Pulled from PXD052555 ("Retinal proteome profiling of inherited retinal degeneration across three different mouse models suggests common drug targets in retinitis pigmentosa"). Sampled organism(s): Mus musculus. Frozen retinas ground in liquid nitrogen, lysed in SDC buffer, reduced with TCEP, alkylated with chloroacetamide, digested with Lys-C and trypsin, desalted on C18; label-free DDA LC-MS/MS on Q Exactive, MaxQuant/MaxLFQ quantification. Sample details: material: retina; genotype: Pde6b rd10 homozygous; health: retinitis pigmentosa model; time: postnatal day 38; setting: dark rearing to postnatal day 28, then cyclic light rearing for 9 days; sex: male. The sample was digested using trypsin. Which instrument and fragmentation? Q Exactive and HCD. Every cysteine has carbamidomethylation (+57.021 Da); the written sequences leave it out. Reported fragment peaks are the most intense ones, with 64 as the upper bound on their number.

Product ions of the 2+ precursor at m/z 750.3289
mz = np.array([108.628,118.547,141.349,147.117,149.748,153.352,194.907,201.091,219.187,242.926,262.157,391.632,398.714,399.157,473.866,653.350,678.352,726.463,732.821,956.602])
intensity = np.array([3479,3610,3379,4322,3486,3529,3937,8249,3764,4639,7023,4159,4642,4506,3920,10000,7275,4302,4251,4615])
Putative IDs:
1) ESETDYPVSTDTR | weak
Precursor neutral mass: 1498.643 Da
What each peak is:
ion	m/z
y6	678.352